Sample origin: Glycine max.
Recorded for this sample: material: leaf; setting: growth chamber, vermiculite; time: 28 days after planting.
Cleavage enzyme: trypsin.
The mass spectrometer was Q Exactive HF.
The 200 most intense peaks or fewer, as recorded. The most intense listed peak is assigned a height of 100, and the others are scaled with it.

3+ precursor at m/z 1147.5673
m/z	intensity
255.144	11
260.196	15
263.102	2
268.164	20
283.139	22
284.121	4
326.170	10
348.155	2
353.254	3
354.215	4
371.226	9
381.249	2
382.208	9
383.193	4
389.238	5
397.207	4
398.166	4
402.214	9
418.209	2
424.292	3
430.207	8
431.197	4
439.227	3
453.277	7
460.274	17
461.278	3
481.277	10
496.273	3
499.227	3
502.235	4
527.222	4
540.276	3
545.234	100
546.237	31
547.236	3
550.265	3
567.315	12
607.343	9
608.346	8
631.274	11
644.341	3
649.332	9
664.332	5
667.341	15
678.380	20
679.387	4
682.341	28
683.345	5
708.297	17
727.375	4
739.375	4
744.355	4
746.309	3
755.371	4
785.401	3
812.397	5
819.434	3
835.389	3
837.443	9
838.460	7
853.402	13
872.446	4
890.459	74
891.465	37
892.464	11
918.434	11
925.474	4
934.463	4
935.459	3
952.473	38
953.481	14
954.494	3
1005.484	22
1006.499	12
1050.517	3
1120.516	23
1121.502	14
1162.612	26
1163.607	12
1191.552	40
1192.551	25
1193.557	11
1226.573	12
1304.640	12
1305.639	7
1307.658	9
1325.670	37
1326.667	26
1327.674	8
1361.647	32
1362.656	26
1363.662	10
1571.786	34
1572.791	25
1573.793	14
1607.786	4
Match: VGGGPLGEGLDPIYPGGAFDPLGLADDPDAFAELK [confident]
Chemical formula: C157H234N36O51 | Theoretical neutral mass: 3439.6824 Da | Mass error: -0.7 ppm | Bonds covered: 20 of 34 | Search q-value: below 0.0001 | Neutral mass: 3439.680 Da
Fragment assignments:
- y2+, 260.20
- internal-FD, 263.10
- internal-GPL, 268.16
- internal-PGGA, 283.14
- internal-PDA, 284.12
- internal-LDP, 326.17
- internal-FAE, 348.16
- y3-H2O+, 371.23
- internal-PLGL, 381.25
- internal-GLDP, 383.19
- y3+, 389.24
- y7++, 397.21
- internal-PGGAF, 430.21
- y4+, 460.27
- y4+ 13C, 461.28
- b6+, 481.28
- internal-PGGAFD, 545.23
- internal-PGGAFD 13C, 546.24
- internal-PGGAFD 13C2, 547.24
- internal-PLGEGL, 567.32
- y5+, 607.34
- internal-PDAFAE, 631.27
- b8-H2O+, 649.33
- b8+, 667.34
- y6+, 678.38
- y6+ 13C, 679.39
- b10-H2O+, 819.43
- y16-NH3++, 835.39
- b10+, 837.44
- y8-H2O+, 872.45
- y8+, 890.46
- y8+ 13C, 891.47
- y8+ 13C2, 892.46
- b11-H2O+, 934.46
- b11-H2O+ 13C, 935.46
- b11+, 952.47
- b11+ 13C, 953.48
- y9+, 1005.48
- y10+, 1120.52
- b13+, 1162.61
- b13+ 13C, 1163.61
- y11+, 1191.55
- y11+ 13C, 1192.55
- y11+ 13C2, 1193.56
- y12+, 1304.64
- y12+ 13C, 1305.64
- b14-H2O+, 1307.66
- b14+, 1325.67
- b14+ 13C, 1326.67
- b14+ 13C2, 1327.67
- y13+, 1361.65
- y13+ 13C, 1362.66
- y13+ 13C2, 1363.66
- y15+, 1571.79
- y15+ 13C, 1572.79
- y15+ 13C2, 1573.79
- b18+, 1607.79